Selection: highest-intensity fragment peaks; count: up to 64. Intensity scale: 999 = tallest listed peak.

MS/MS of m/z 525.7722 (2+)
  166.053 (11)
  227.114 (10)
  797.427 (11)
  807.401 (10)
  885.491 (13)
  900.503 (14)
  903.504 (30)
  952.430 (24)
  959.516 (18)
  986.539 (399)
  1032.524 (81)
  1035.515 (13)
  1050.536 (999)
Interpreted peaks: y1 (166.053), y7 (807.401), b8 (885.491), b2-NH3 (227.114), b7-NH3 (797.427), parent (1050.536)
ID: SRLTAREAM(ox)
How sure: good
Molecular formula: C41H75N15O15S
Precursor error: +1.0 ppm
Matched intensity: 65%
Bond coverage: 2 of 8

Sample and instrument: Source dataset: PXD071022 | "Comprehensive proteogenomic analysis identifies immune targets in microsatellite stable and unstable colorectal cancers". Derived from Homo sapiens. Experimental condition: material: primary tumor tissue (colon); clinical group: colorectal adenocarcinoma; extract: HLA class I peptides (W6/32 immunoprecipitation). No enzymatic digestion preceded the measurement of these peptides. Measurements were performed with Orbitrap Ascend as the instrument.